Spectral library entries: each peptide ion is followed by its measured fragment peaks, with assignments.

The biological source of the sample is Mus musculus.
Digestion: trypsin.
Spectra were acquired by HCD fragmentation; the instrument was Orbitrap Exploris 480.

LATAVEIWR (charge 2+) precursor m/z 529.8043
120.081 <439>; 124.389 <115>;
129.103 <332>; 131.954 <95>;
136.076 <251>; 143.118 <158>;
145.097 <214> (internal AT-CO); 147.113 <152>;
157.133 <520> (a2); 159.092 <187> (imm. W);
173.092 <208> (internal AT); 175.120 <204> (y1);
185.129 <450> (b2); 186.125 <200>;
251.786 <102>; 315.085 <113>;
344.174 <103> (y2-NH3); 361.198 <210> (y2);
464.255 <240> (y8-H2O 2+); 474.281 <299> (y3);
579.320 <129>; 603.322 <818> (y4);
702.396 <999> (y5); 716.405 <157>;
773.427 <622> (y6); 844.472 <175>;
845.464 <184>; 874.477 <863> (y7);
884.450 <133>; 945.519 <300> (y8);
946.509 <202>; 953.529 <174>;
954.518 <123>
Confidence: 99%

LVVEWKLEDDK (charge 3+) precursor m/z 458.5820
143.118 <325>; 147.113 <280> (y1);
171.113 <233>; 175.120 <300>;
185.165 <725> (a2); 201.123 <999>;
213.159 <177> (b2); 229.119 <416>;
232.138 <116>; 252.783 <128>;
261.157 <212>; 262.140 <330> (y2);
271.181 <158>; 487.322 <146>;
522.753 <156> (y8-H2O 2+); 531.758 <229> (y8 2+);
581.295 <172> (y9 2+); 587.375 <140>;
600.375 <202>; 619.293 <311> (y5);
669.406 <250>; 673.404 <225>;
674.402 <384>; 687.398 <310>;
747.406 <167>; 934.456 <147>;
1062.501 <161> (y8); 1206.886 <131>
Confidence: 99%